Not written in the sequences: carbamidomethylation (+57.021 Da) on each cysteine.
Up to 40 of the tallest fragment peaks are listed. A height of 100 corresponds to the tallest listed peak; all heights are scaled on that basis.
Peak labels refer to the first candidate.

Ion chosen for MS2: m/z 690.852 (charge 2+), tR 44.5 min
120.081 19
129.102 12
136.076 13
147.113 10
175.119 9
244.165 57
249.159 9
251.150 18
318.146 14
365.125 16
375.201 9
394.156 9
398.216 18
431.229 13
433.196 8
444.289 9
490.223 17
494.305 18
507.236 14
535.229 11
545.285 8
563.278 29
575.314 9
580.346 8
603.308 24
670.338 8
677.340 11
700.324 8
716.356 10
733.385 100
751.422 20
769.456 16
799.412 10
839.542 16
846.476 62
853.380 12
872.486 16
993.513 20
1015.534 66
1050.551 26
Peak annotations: 147.113: y1 +K, 244.165: y2 +P, 563.278: y5 +GFD, 733.385: y7 +GL, 846.476: y8 +I, 1050.551: y10 +GF, 535.229: b5, 129.102: y1-18, 716.356: y7-17, 507.236: a5, 365.125: int CGF, 375.201: int GFIG, 120.081: F immonium
Match: LGCGFIGLGFDPK (near certain)
Elemental formula: C64H97N15O17S
Intensity explained: 48%
Backbone bonds with an ion: 6 of 12
Measured neutral mass: 1379.689 Da

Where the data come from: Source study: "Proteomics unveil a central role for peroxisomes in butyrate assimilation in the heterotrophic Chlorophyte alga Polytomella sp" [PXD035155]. Organism of origin: Polytomella sp. SAG 198.80. Conditions of this sample: strain: SAG 198.80; material: cells; medium: HBP medium with butyrate (1 gC/L); time: exponential growth phase. Digestion protease: trypsin. The data come from Q Exactive HF.